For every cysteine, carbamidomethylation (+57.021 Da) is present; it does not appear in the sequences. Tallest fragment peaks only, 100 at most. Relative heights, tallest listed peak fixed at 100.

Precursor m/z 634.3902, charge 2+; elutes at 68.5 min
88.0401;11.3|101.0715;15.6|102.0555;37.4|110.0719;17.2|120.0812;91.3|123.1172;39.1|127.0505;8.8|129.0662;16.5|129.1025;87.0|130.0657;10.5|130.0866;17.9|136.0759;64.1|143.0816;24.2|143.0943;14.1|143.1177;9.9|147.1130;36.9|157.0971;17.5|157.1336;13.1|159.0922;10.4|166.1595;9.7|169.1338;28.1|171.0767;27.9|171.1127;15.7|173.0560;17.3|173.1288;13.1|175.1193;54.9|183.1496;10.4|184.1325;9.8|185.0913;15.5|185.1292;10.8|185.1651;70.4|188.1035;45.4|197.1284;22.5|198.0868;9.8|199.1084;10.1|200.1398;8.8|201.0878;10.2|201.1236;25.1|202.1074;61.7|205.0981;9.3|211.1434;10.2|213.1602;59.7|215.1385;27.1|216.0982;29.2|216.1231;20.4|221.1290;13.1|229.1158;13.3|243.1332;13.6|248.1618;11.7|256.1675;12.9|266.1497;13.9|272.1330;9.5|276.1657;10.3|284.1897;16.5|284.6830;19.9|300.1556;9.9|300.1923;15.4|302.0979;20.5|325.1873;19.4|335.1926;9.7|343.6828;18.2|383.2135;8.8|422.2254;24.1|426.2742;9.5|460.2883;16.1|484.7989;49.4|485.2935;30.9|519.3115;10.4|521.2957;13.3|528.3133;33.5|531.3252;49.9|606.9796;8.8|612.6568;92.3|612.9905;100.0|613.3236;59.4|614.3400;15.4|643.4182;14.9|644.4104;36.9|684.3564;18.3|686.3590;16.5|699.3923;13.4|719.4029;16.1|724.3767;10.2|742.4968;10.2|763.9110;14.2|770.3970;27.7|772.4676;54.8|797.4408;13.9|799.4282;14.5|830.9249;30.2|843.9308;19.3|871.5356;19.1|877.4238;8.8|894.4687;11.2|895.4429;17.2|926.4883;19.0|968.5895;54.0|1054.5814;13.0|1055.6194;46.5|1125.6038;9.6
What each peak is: 185.1651 = a(2)+, 213.1602 = b(2)+, 175.1193 = y(1)+, 772.4676 = y(7)+, 968.5895 = y(9)+, 531.3252 = y(5)+, 484.7989 = y(9)++, 1055.6194 = y(10)+, 644.4104 = y(6)+, 528.3133 = y(10)++, 325.1873 = int(PVQ), 871.5356 = y(8)+, 460.2883 = y(4)+, 101.0715 = immonium Q, 300.1923 = b(3)+, 256.1675 = int(LAA), 519.3115 = y(10)-H2O++, 276.1657 = y(2)+
Peptide matches:
  VLSPVQLAAITR, probability 99%
Modified residues: none
Formula: C57H102N16O16
Theoretical neutral mass: 1266.7660 Da
Precursor mass error: -0.1 ppm
Intensity explained: 26%
Backbone bonds with an ion: 9 of 11
Organism: Ectocarpus siliculosus
Precursor neutral mass: 1266.766 Da

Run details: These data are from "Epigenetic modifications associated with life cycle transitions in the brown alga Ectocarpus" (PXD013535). The biological material was derived from Ectocarpus siliculosus. Recorded for this sample: strain: Ec32; material: histones from isolated nuclei; extract: acid-extracted histones, SDS-PAGE gel band, protease digest. Digestion enzyme: trypsin. Fragmentation was carried out by HCD, with Q Exactive HF-X as the instrument.